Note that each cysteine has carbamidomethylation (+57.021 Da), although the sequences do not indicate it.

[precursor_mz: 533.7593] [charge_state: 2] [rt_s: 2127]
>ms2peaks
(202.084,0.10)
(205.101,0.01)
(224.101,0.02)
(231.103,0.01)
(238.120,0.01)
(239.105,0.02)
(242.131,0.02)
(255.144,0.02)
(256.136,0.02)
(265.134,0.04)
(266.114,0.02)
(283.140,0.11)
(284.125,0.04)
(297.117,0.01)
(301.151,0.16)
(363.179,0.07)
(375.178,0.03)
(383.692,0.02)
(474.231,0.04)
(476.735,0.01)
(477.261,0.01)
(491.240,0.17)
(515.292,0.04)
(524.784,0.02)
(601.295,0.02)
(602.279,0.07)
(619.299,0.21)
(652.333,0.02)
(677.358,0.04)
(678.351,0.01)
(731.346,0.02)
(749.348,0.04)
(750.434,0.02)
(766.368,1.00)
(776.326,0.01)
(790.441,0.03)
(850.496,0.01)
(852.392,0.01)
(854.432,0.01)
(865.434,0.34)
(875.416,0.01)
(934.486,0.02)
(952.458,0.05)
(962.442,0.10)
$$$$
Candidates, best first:
#1 NSVFQQGMR 0.99
Mods: none
Chemical formula: C44H71N15O14S
Theoretical neutral mass: 1065.5026 Da
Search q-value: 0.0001
Neutral mass: 1065.504 Da
Order not fixed by the main ion series: G7-R9
Labelled peaks: y6+ (766.368); y7+ (865.434); y5+ (619.299); y4+ (491.240); b3+ (301.151); b3-H2O+ (283.140); b2+ (202.084); y3+ (363.179); y5-NH3+ (602.279); y8+ (952.458); b3-NH3+ (284.125); y6-NH3+ (749.348); y6-NH3++ (375.178); y6++ (383.692); y8++ (476.735)

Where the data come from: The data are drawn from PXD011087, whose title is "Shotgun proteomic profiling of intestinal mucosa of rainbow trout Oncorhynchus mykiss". Taxonomy: Oncorhynchus mykiss. Experimental condition: material: posterior intestinal mucosa; treatment: Yersinia ruckeri biotype 1 (CSF007-82) bath exposure; time: 3 days post exposure; extract: FASP tryptic digest. The digestion used trypsin. Spectra were acquired on TripleTOF 5600.